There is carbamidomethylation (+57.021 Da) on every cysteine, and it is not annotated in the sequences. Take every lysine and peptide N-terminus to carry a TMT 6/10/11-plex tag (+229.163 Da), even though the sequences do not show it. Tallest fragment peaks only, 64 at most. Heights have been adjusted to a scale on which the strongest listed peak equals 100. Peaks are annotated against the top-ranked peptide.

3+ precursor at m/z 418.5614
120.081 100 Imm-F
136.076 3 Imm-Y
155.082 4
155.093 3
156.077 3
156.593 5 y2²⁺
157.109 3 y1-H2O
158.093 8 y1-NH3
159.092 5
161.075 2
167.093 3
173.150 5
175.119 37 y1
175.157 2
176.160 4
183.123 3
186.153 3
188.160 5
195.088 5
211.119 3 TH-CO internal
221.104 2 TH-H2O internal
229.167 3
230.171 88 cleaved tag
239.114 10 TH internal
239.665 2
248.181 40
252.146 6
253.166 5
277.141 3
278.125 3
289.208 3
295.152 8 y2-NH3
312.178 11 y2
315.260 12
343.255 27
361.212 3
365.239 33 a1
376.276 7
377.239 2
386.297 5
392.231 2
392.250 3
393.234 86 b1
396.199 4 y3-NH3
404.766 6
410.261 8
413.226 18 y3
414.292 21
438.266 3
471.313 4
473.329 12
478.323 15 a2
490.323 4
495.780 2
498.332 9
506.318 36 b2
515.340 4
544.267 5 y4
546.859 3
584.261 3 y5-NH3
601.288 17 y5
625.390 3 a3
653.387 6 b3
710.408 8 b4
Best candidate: YIFGMTHR
Confidence: almost certain, 99%
Elemental formula: C55[13C]4H89N14[15N]O13S
Error: +2.7 ppm
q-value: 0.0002
Organism: Mus musculus
Precursor neutral mass: 1252.662 Da

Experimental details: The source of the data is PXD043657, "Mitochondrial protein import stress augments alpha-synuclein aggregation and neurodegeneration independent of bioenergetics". Sample: Mus musculus. Recorded for this sample: material: spinal cord, Triton X-100 insoluble fraction; extract: 0.5% Triton X-100 insoluble fraction. Digestion of the proteins employed trypsin. Instrument used: Orbitrap Fusion Lumos.